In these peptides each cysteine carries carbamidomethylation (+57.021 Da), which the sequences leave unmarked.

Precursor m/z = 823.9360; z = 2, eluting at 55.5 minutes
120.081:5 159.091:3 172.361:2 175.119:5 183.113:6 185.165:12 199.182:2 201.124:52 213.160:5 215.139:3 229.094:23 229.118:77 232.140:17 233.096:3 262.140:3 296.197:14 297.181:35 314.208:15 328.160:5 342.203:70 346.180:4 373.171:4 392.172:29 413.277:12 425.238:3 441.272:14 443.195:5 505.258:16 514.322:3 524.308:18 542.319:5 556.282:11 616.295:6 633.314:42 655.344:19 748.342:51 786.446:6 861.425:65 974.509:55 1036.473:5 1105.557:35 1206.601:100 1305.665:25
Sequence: N[+0.9840]LLVTMLIDQLCGR
Conf.: confident
Modified residues: deamidation on N1
Molecular formula: C70H123N19O22S2
Theoretical neutral mass: 1645.8531 Da
Matched intensity: 85%
Backbone bonds with an ion: 12 of 13
Protein's organism: Homo sapiens
Residues the ladder does not order: N1-L2
Marked peaks:
y10: 1206.601
b2: 229.118
b3: 342.203
y7: 861.425
y8: 974.509
a2: 201.124
y6: 748.342
y5: 633.314
y9: 1105.557
y3: 392.172
y11: 1305.665
b6-H2O: 655.344
b5-H2O: 524.308
y2: 232.140
y4: 505.258
a3: 314.208
b4: 441.272
a4: 413.277
int(LV-CO): 185.165
b7: 786.446
b5: 542.319
y1: 175.119
int(LV): 213.160
int(TML): 346.180
a5: 514.322
int(TM): 233.096

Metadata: Origin (species): Homo sapiens. The study seeks proteins that interact with the histone demethylase PHF2 in liver cancer cells. HepG2 cells expressing Flag/SBP-tagged PHF2 were lysed, and PHF2 complexes were pulled down with either anti-Flag or streptavidin affinity beads, then identified by LC-MS/MS. Experimental condition: strain: HepG2; material: cells; genotype: overexpression of Flag/SBP-tagged PHF2; extract: streptavidin affinity pull-down; treatment: bait: Flag/SBP-PHF2. The enzyme used for digestion was trypsin. Acquired on Q Exactive with HCD.